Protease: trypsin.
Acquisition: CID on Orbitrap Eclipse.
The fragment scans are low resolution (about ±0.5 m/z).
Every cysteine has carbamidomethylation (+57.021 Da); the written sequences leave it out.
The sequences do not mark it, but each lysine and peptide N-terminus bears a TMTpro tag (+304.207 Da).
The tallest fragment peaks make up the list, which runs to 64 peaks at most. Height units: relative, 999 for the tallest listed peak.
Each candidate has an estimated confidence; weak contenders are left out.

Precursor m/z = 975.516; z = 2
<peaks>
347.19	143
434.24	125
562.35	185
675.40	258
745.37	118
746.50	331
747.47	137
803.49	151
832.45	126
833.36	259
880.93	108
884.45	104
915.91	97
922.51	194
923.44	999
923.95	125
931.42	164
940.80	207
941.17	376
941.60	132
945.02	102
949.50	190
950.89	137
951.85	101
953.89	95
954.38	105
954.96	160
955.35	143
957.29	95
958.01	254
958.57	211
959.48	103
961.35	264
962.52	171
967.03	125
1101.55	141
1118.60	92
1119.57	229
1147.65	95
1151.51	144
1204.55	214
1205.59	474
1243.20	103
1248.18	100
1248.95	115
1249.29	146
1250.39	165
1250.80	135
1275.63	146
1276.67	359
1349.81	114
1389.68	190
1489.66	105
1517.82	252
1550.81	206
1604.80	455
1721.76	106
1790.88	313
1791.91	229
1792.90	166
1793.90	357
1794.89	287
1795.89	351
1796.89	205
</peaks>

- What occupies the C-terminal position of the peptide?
  Arginine, symbol R.

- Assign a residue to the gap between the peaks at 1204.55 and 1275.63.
  A gap of 71.08 fits alanine (A), residue mass 71.04.

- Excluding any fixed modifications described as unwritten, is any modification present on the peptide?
  Nope.

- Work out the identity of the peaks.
  y3 +TAR = 347.19; y7 = 745.37; y8 +S = 832.45; y9 +E = 961.35; y10 +W = 1147.65; y11 +G = 1204.55; y12 +A = 1275.63; b1 +E = 434.24; b2 +Q = 562.35; b3 +L = 675.40; b4 +A = 746.50; b5 +G = 803.49; b7 +WE = 1118.60; b8 +S = 1205.59; b7-NH3 = 1101.55; b4 13C = 747.47; y9 13C = 962.52

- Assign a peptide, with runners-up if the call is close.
  EQLAGWESGLIDTAR (firm, 99%)

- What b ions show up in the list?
  b1, b2, b3, b4, b5, b7 and b8.